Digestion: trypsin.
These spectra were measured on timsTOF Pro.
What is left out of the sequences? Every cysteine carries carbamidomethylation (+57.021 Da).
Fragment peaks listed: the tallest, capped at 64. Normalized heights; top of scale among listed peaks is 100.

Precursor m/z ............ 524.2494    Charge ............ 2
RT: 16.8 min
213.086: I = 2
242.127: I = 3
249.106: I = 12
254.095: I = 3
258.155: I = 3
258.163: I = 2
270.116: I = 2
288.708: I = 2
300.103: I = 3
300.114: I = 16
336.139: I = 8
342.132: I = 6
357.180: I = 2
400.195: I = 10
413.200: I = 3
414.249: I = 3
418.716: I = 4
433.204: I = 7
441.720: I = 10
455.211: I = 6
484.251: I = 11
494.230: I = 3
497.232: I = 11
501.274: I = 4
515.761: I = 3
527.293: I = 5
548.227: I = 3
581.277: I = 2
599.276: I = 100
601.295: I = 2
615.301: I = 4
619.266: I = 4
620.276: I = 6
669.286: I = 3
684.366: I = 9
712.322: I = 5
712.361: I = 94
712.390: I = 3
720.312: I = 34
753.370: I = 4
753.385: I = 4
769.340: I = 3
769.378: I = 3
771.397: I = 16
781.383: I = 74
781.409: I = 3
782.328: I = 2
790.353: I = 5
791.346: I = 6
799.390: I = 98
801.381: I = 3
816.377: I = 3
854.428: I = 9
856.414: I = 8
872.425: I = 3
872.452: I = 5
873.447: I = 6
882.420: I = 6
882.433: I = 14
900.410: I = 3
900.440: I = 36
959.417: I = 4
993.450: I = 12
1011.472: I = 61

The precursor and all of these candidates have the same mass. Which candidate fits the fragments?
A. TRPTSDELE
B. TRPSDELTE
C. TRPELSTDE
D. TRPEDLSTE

TRPEDLSTE, choice D. A count of matched b and y ions gives 3 for A, 6 for B, 5 for C and 10 for D.

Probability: 99%
Annotation: y2 at 249.106; b2 at 258.155; y3 at 336.139; b7++ at 400.195; b8-H2O++ at 441.720; internal PEDL at 455.211; b4 at 484.251; b5 at 599.276; a6 at 684.366; b6 at 712.361; a7 at 771.397; b7-H2O at 781.383; y7 at 790.353; b7 at 799.390; b8-H2O at 882.433; b8 at 900.440